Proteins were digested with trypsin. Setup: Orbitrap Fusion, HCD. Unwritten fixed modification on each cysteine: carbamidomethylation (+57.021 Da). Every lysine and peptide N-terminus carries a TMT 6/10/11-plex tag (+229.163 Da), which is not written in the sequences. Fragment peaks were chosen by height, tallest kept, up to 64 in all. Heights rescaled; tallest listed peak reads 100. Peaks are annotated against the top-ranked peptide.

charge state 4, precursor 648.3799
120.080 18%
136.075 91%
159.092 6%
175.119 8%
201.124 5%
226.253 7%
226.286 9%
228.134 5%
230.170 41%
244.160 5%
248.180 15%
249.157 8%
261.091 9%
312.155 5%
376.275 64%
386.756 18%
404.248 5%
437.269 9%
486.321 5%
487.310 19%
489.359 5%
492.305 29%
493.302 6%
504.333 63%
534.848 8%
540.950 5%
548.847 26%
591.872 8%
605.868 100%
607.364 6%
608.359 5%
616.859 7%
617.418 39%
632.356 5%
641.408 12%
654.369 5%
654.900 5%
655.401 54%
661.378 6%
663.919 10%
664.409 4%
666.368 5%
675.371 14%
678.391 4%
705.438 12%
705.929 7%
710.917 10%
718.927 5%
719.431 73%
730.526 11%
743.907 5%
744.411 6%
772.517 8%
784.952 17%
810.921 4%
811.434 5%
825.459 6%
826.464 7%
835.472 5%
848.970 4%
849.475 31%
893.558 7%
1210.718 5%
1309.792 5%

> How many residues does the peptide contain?
Peptide length = 16 residues.

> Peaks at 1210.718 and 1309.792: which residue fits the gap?
They sit 99.074 apart, and that matches valine (V) (residue mass 99.068).

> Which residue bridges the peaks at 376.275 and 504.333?
The spacing comes out at 128.058. That corresponds to glutamine (Q), residue mass 128.059.

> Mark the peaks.
136.075 is imm Y; 228.134 is int(NL); 230.170 is intact tag; 244.160 is y2-NH3 2+; 261.091 is int(ME); 376.275 is y1; 386.756 is b3 2+; 486.321 is y2-H2O; 487.310 is y2-NH3; 492.305 is b5 2+; 504.333 is y2; 548.847 is b6 2+; 605.868 is b7 2+; 617.418 is y3; 632.356 is y8-H2O 2+; 655.401 is b8 2+; 710.917 is b9-NH3 2+; 719.431 is b9 2+; 784.952 is b10 2+; 849.475 is b11 2+; 893.558 is y5; 1210.718 is b7; 1309.792 is b8

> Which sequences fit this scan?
{"KGQPNLNVQMEYLLQK": "high, 99%"}

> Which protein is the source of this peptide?
Thyroid transcription factor 1-associated protein 26 (CCDC59, Q9P031), residues 221 to 236.

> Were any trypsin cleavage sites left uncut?
It contains 1, located after K1.

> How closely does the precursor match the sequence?
Calculation gives m/z 648.3803, hence an error of -0.6 ppm.

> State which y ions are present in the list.
y1, y2, y3 and y5.